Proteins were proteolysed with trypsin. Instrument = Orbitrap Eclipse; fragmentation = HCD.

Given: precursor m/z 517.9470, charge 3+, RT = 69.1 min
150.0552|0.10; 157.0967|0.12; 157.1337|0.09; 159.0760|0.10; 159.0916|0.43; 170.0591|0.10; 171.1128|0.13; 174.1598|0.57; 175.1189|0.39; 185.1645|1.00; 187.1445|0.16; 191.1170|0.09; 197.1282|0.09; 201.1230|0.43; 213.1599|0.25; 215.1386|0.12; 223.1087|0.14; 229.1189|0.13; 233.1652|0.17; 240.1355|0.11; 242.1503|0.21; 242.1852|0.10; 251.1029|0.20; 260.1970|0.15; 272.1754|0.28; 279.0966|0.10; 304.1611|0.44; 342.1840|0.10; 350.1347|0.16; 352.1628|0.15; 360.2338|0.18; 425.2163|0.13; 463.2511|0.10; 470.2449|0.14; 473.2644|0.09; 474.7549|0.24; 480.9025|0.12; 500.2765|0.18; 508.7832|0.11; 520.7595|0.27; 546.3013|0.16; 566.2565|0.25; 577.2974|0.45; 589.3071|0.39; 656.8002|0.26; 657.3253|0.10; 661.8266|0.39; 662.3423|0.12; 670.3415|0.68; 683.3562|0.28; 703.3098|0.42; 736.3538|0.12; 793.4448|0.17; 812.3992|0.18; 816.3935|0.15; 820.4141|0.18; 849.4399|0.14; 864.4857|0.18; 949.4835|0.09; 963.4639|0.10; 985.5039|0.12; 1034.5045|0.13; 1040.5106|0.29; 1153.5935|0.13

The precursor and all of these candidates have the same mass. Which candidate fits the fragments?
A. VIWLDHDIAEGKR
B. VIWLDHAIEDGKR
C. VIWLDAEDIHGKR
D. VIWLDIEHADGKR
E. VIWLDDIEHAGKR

VIWLDIEHADGKR (D). For the b and y ions, the match counts are 9 for A, 9 for B, 9 for C, 13 for D and 9 for E.

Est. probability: 99%
Labelled peaks: 159.09: Imm-W; 175.12: y(1); 185.16: a(2); 213.16: b(2); 342.18: y(6)++; 360.23: y(3); 463.25: y(8)++; 520.76: y(9)++; 546.30: y(5); 577.30: y(10)++; 661.83: y(11)-NH3++; 670.34: y(11)++; 683.36: y(6); 812.40: y(7); 1040.51: y(9); 1153.59: y(10)